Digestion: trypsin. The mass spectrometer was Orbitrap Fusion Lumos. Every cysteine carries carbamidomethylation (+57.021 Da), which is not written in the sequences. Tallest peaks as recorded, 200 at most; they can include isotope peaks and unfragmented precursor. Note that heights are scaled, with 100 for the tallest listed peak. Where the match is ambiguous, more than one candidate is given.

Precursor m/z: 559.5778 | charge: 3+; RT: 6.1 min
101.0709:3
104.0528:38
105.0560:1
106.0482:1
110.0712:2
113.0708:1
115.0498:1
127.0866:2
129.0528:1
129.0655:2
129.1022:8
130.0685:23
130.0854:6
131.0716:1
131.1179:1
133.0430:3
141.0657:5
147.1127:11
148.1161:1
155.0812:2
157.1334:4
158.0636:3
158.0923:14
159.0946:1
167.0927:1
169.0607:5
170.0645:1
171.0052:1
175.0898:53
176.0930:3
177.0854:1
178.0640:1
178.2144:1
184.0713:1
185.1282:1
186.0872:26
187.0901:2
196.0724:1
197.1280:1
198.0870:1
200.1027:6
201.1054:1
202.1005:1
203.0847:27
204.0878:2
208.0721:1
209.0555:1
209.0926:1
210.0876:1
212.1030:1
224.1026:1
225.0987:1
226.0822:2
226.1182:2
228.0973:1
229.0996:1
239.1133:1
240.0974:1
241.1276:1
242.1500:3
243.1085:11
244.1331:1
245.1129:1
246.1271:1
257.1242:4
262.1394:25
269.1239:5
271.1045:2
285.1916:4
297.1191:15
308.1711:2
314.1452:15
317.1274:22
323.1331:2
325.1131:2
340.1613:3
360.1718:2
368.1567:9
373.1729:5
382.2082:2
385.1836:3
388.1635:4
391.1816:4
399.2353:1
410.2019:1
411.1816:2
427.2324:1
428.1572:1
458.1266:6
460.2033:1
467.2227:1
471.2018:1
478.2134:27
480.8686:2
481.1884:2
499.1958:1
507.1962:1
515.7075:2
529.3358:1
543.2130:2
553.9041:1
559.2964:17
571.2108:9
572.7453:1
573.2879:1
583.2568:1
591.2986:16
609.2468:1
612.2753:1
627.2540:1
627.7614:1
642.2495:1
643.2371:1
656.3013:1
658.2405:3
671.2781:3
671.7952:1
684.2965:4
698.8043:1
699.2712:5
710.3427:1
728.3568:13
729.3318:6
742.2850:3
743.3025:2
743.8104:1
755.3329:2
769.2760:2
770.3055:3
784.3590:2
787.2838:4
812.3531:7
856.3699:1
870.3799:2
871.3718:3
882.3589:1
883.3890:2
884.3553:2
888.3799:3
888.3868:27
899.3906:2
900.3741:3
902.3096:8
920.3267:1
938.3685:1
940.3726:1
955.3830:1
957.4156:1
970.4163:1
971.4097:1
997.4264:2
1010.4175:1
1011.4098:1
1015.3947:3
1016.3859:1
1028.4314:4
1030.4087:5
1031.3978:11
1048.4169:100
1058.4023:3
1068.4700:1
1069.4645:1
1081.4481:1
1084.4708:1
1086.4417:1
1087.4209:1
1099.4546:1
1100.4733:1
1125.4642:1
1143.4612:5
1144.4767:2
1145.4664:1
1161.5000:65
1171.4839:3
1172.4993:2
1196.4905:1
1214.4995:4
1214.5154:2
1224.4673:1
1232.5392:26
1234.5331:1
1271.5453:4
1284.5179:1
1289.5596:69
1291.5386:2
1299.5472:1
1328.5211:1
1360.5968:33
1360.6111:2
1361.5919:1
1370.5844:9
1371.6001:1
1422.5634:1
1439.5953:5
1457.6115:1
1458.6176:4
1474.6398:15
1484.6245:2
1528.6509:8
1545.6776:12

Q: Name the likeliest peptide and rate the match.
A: MANAGAICCHLSEDK (confident, 99%)

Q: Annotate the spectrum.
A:
y8 1048.4169
y11 1289.5596
y9 1161.5000
a2 175.0898
imm M 104.0528
y12 1360.5968
y4 478.2134
y7 888.3868
b2 203.0847
y10 1232.5392
internal AN 186.0872
y2 262.1394
b3 317.1274
y5 591.2986
y13 1474.6398
internal ANAG 314.1452
internal AN-28 158.0923
y6 728.3568
y14 1545.6776
y8-17 1031.3978
internal NAG 243.1085
y1 147.1127
internal ICCH 571.2108
y1-18 129.1022
y14-17 1528.6509
y1-17 130.0854
internal CCH 458.1266
internal AGA 200.1027
y3-18 373.1729
y8-18 1030.4087
y3 391.1816
b4 388.1635
y11-18 1271.5453
internal ANA 257.1242
internal AI-28 157.1334
imm C(cam) 133.0430
a2 isotope 176.0930
internal AG-28 101.0709
internal GAI 242.1500
internal AG 129.0655
a4 360.1718
b2 isotope 204.0878
internal CHL 411.1816
imm H 110.0712
y8-18(2+) 515.7075
internal AN isotope 187.0901
y7-18 870.3799
b6-17 499.1958
y12 isotope 1361.5919
y6-18 710.3427
y2-17 245.1129
y4-18 460.2033
y13-17 1457.6115
internal AI 185.1282
b5-17 428.1572
imm M isotope 105.0560
y12-18(2+) 671.7952
y9-17(2+) 572.7453
y5-18 573.2879
internal HLSE 467.2227
internal AGA isotope 201.1054
b7-17 612.2753
prec-17(3+) 553.9041
y1 isotope 148.1161
internal AN-28 isotope 159.0946

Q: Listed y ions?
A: y1, y2, y3, y4, y5, y6, y7, y8, y9, y10, y11, y12, y13 and y14.

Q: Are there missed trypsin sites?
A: No site was missed.